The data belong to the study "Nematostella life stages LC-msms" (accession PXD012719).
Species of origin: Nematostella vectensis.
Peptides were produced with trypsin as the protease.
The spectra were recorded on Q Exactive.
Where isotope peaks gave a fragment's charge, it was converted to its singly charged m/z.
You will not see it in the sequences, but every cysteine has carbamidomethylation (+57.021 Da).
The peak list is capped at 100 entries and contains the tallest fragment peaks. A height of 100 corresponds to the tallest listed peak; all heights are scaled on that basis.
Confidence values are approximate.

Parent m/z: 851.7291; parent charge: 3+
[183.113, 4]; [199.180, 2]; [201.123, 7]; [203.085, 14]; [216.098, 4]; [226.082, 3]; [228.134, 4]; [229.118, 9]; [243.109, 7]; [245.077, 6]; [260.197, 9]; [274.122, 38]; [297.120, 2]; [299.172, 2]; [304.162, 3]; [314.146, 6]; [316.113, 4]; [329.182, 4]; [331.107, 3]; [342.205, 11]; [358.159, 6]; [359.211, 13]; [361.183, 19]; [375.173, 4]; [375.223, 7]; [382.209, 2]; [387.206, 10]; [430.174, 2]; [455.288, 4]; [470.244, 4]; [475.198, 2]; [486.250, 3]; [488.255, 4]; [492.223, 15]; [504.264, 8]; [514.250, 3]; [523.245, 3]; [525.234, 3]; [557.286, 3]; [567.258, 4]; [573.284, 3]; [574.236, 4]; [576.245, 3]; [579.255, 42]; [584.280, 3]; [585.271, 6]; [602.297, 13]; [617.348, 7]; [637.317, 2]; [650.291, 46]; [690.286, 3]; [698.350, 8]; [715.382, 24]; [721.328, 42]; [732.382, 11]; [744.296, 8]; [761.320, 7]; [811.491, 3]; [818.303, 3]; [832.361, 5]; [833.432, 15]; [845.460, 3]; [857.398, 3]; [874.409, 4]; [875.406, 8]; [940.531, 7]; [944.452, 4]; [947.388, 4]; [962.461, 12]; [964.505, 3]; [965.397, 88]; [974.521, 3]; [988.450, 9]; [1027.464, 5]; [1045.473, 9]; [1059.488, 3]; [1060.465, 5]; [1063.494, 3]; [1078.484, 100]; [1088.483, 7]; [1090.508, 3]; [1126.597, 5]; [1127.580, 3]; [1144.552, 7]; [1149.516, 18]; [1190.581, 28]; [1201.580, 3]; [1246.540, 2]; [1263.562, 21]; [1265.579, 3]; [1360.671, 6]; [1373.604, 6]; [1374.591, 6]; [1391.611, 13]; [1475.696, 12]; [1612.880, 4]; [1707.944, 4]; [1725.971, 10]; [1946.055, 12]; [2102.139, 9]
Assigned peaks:
  304.162 y2
  361.183 y3
  492.223 y4
  579.255 y5
  650.291 y6
  721.328 y7
  965.397 y9
  1078.484 y10
  1149.516 y11
  1263.562 y12
  1391.611 y13
  203.085 b2
  274.122 b3
  387.206 b4
  488.255 b5
  602.297 b6
  715.382 b7
  875.406 b8
  1063.494 b10
  1475.696 b14
  475.198 y4-NH3
  832.361 y8-H2O
  947.388 y9-H2O
  1060.465 y10-H2O
  1246.540 y12-NH3
  1373.604 y13-H2O
  1374.591 y13-NH3
  470.244 b5-H2O
  584.280 b6-H2O
  585.271 b6-NH3
  698.350 b7-NH3
  857.398 b8-H2O
  1045.473 b10-H2O
  1144.552 b11-H2O
  359.211 a4
  183.113 internal TV-H2O
  201.123 internal TV
  216.098 internal TN
  228.134 internal NI
  229.118 internal LD
  243.109 internal QN
  245.077 internal DE
  299.172 internal NAL
  314.146 internal QNA
  316.113 internal DEA
  329.182 internal ITN
  358.159 internal LDE
Call: MAAITNICSTVQNALDEAASMGER
Match confidence: 0.99
Also possible: -
Elemental formula: C102H173N31O39S3 | Calculated monoisotopic mass: 2552.1669 Da | Mass error: -0.6 ppm | Matched intensity: 70% | Cleavages seen: 19 of 23 | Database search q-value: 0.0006 | Taxon: Nematostella vectensis | Observed mass: 2552.165 Da